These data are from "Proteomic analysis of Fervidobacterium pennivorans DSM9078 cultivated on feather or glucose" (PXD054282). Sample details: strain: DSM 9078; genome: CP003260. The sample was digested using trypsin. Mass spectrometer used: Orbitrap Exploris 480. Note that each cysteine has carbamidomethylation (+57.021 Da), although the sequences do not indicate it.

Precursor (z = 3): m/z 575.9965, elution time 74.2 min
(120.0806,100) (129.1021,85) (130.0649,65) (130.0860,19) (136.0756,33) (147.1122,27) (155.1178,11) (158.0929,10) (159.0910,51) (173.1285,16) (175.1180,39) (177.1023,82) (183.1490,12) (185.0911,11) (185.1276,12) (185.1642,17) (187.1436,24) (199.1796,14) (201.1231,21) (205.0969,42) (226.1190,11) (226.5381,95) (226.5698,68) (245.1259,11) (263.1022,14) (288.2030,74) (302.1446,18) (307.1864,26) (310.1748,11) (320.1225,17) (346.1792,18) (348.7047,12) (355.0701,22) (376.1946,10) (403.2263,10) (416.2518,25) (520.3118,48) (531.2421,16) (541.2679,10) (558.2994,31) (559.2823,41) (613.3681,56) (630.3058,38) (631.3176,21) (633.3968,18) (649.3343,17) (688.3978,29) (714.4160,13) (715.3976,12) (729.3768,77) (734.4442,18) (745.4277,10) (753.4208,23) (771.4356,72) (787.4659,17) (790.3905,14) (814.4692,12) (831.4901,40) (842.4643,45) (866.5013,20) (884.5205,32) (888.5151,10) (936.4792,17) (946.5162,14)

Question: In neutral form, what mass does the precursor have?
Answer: 1724.968 Da [(m/z − 1.00728) × 3].

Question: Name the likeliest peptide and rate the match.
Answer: KSDAEVVIIGTPIDLR
Match probability: 0.99

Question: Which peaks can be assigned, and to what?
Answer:
729.38 → b7
288.20 → y2
771.44 → y7
613.37 → y5
842.46 → b8
175.12 → y1
630.31 → b6
884.52 → y8
307.19 → y5++
753.42 → y7-H2O
866.50 → y8-H2O
531.24 → b5
714.42 → y6
814.47 → a8
348.70 → y6-H2O++
158.09 → y1-NH3
403.23 → y3

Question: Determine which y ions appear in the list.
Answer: y1, y2, y3, y5, y6, y7 and y8.

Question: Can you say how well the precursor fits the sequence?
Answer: Theoretical m/z 575.9964; mass error +0.2 ppm.